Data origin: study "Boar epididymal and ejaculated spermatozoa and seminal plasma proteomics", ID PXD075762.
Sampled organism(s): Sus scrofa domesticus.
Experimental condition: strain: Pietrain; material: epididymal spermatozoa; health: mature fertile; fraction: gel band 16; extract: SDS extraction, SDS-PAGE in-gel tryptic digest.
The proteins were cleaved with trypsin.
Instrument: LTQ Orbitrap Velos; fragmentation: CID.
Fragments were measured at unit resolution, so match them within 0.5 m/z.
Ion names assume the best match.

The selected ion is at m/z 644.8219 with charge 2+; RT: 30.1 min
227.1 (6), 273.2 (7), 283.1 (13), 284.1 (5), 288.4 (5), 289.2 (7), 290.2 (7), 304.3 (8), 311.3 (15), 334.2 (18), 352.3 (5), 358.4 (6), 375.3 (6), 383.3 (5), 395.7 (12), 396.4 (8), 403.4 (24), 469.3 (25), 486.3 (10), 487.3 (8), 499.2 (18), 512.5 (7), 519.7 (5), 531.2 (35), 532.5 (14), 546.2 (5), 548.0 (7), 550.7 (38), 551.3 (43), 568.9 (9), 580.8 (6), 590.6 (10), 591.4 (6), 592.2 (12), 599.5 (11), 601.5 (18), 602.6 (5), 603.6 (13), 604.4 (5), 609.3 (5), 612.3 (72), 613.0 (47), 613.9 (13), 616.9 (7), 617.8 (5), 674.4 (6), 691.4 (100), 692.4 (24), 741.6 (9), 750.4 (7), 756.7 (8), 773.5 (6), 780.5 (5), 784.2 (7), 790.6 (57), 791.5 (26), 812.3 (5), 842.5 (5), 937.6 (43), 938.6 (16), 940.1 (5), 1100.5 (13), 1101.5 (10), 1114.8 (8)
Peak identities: 304.3 is y2; 403.4 is y3; 531.2 is y4; 691.4 is y5; 790.6 is y6; 395.7 is y6^2; 937.6 is y7; 469.3 is y7^2; 1100.5 is y8; 550.7 is y8^2; 601.5 is y9^2; 352.3 is b3; 499.2 is b4; 674.4 is y5-NH3; 773.5 is y6-NH3; 334.2 is b3-H2O; 692.4 is y5 iso1; 791.5 is y6 iso1; 938.6 is y7 iso1; 1101.5 is y8 iso1
Sequences that fit: {"STYFVC(cam)KVER": "almost certain, 99%"}
Modified residues: carbamidomethylation on C6
Elemental formula: C57H89N15O17S
Monoisotopic mass: 1287.6282 Da
Precursor mass error: +0.8 ppm
Matched intensity: 52%
Bond coverage: 8 of 9
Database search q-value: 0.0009
Source protein: Uncharacterized protein (A0A8D1E8J2)
Residues: 70-79
Taxon: Sus scrofa